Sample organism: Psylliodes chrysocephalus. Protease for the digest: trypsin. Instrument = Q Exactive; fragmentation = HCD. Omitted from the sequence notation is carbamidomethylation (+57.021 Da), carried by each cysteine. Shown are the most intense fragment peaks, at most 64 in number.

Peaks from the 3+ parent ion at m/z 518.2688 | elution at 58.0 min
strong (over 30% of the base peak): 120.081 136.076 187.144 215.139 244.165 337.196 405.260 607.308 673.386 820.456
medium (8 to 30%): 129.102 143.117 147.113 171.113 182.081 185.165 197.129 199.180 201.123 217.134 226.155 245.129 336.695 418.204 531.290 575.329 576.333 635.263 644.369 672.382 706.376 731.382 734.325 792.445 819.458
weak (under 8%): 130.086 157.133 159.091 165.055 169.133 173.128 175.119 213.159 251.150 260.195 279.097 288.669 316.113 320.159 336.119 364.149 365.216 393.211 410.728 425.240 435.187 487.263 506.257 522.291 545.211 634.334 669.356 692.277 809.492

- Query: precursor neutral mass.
  Evaluating 3 × (m/z − 1.00728) gives 1551.785 Da.

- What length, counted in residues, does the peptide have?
  Number of residues: 14.

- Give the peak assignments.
  120.081 = imm(F) | 129.102 = y1-H2O | 130.086 = y1-NH3 | 136.076 = imm(Y) | 143.117 = a2 | 147.113 = y1 | 171.113 = b2 | 226.155 = y2-H2O | 244.165 = y2 | 316.113 = internal AED | 320.159 = internal YGV | 336.119 = internal DYG | 364.149 = internal TFD | 435.187 = internal DYGV | 506.257 = y4 | 607.308 = y5 | 635.263 = b6 | 706.376 = y6 | 734.325 = b7 | 819.458 = y7

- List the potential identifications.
  VAEDYGVIVTFDPK
Chance of being right: 99%

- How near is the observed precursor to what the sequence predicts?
  A theoretical m/z of 518.2680 puts the error at +1.6 ppm.

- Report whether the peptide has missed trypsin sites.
  No site was missed.

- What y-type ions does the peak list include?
  y1, y2, y4, y5, y6 and y7.

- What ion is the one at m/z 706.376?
  mz=706.376; ion=y6; description=the last 6 residues (VTFDPK), charge 1+